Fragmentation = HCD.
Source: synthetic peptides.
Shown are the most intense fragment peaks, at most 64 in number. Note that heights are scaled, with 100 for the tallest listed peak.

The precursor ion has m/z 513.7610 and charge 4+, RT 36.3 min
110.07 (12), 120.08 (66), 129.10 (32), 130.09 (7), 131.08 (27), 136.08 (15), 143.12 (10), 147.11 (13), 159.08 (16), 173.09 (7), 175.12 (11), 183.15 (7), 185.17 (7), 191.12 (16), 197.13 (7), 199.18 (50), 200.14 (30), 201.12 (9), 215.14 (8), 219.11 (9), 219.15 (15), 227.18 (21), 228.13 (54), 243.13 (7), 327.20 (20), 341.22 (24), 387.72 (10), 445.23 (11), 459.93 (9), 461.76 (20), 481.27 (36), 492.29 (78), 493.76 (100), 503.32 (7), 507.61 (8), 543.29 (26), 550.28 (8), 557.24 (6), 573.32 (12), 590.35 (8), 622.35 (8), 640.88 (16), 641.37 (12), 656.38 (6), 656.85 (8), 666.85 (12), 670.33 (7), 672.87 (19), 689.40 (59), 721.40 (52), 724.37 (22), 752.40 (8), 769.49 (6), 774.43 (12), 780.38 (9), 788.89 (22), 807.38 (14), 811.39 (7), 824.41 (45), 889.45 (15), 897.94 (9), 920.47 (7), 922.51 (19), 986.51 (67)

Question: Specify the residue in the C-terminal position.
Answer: Lysine [K].

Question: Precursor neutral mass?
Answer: (m/z − 1.00728) × 4 = 2051.015 Da.

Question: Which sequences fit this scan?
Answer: {"SAVFAEDNGLKIHLC(+57.02)SYK": "99%"}

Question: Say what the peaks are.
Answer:
147.11  y1
557.24  y4
670.33  y5
807.38  y6
920.47  y7
666.85  y11++
724.37  y12++
788.89  y13++
824.41  y14++
897.94  y15++
159.08  b2
129.10  y1-H2O
130.09  y1-NH3
780.38  y13-NH3++
131.08  a2
110.07  immonium H
120.08  immonium F
136.08  immonium Y

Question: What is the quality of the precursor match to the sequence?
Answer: Theory gives m/z 513.7609; the error is then +0.1 ppm.

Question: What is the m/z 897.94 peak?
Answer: The ion observed at m/z 897.94 is y15++. It represents the last 15 residues (FAEDNGLKIHLCSYK), charge 2+.

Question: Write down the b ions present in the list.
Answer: b2.